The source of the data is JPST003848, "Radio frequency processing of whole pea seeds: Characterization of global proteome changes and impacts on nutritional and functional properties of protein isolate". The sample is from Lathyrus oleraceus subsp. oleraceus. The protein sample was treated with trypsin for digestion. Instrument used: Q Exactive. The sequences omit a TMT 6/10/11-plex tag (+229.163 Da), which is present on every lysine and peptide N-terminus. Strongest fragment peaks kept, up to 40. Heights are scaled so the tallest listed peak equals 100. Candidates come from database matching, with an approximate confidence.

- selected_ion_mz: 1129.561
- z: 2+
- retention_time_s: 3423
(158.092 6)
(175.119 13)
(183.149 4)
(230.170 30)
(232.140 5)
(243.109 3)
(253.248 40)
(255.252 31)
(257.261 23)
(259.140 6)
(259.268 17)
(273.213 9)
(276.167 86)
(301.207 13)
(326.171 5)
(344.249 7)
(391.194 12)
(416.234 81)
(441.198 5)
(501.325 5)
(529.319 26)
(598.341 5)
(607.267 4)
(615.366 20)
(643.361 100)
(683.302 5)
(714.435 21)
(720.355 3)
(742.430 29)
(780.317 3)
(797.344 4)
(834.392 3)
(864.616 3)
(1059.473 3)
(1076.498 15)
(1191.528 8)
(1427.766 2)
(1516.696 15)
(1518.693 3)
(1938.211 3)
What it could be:
1) ADLNVPLDDNQNITDDTR - 0.99
PTMs: only the fixed ones; Elemental formula: C90[13C]4H153N26[15N]O37; Cleavages seen: 13 of 17; Organism: Pisum sativum; Neutral mass: 2257.107 Da
Peaks accounted for: b4 643.361 | y2 276.167 | b2 416.234 | intact tag 230.170 | b5 742.430 | b3 529.319 | a5 714.435 | a4 615.366 | y9 1076.498 | y13 1516.696 | y1 175.119 | b1 301.207 | y3 391.194 | a1 273.213 | y10 1191.528 | y1-NH3 158.092 | y2-NH3 259.140 | a3 501.325 | internal PLD 326.171 | internal PLDDNQ 683.302 | internal PLDD 441.198 | y5 607.267 | internal NQ 243.109 | y9-NH3 1059.473 | y6 720.355 | y7 834.392